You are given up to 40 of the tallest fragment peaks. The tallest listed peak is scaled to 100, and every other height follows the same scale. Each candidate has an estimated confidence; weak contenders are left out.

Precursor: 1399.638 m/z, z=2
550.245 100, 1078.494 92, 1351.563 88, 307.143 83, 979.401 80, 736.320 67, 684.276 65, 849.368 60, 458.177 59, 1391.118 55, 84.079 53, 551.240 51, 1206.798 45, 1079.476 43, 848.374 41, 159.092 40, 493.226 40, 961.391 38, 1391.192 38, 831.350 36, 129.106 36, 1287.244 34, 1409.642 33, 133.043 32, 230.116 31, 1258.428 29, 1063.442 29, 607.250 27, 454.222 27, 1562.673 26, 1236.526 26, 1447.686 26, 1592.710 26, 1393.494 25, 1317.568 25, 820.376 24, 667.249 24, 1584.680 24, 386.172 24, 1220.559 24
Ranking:
1) QTEIDNFMVQQLDGTVNEWGWC(cam)K 99%
PTMs: carbamidomethylation on C22 | Chemical formula: C122H180N32O40S2 | Matched intensity: 62% | Bonds covered: 12 of 22 | Source protein: phosphopyruvate hydratase (L484_003561, W9RDF9) | Location: 86-108 | Measured neutral mass: 2797.261 Da
Peak annotations:
550.245 100 = y4, 1078.494 92 = b9, 1351.563 88 = y11, 307.143 83 = y2, 979.401 80 = b8, 736.320 67 = y5, 684.276 65 = b6-NH3, 849.368 60 = none, 458.177 59 = none, 1391.118 55 = parent-NH3^2, 84.079 53 = none, 551.240 51 = none, 1206.798 45 = none, 1079.476 43 = none, 848.374 41 = b7, 159.092 40 = imm W, 493.226 40 = y3, 961.391 38 = b8-H2O, 1391.192 38 = none, 831.350 36 = b7-NH3, 129.106 36 = none, 1287.244 34 = none, 1409.642 33 = none, 133.043 32 = imm C(cam), 230.116 31 = b2, 1258.428 29 = none, 1063.442 29 = none, 607.250 27 = none, 454.222 27 = b4-H2O, 1562.673 26 = none, 1236.526 26 = y10, 1447.686 26 = b12, 1592.710 26 = y13, 1393.494 25 = none, 1317.568 25 = b11-NH3, 820.376 24 = a7, 667.249 24 = none, 1584.680 24 = none, 386.172 24 = none, 1220.559 24 = y20^2

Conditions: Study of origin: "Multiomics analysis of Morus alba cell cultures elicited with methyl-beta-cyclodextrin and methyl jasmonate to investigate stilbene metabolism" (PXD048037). Organism: Morus alba. Sample details: material: suspension culture cells; extract: total protein, phenol extraction, tryptic digest; treatment: control (unelicited); time: 72 h. Protein digestion was performed with trypsin. Peptides were fragmented with CID and the spectra were recorded on 6550 iFunnel Q-TOF LC/MS.